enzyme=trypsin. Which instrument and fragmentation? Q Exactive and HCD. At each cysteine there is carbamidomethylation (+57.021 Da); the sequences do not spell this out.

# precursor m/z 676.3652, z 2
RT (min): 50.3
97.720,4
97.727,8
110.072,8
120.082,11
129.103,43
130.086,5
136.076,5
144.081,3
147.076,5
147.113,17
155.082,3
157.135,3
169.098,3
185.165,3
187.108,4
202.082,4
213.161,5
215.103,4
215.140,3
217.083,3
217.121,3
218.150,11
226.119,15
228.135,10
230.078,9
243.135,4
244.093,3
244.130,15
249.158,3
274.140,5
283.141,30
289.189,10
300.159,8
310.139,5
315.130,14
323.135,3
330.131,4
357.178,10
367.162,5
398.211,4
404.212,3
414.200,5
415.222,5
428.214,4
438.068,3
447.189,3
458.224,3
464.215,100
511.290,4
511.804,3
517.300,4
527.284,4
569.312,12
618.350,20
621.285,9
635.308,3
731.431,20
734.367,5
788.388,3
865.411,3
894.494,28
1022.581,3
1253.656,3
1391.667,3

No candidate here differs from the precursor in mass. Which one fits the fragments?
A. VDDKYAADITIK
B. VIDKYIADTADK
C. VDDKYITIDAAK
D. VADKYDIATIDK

VDDKYITIDAAK, labeled C. Count the b and y ions that match: 10 for A, 2 for B, 16 for C and 1 for D.

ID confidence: 0.99
Peak labels: 147.11 -> y1, 218.15 -> y2, 289.19 -> y3, 404.21 -> y4, 517.30 -> y5, 618.35 -> y6, 731.43 -> y7, 894.49 -> y8, 1022.58 -> y9, 511.80 -> y9 2+, 569.31 -> y10 2+, 215.10 -> b2, 330.13 -> b3, 458.22 -> b4, 621.29 -> b5, 734.37 -> b6, 129.10 -> y1-H2O, 130.09 -> y1-NH3, 187.11 -> a2, 136.08 -> immonium Y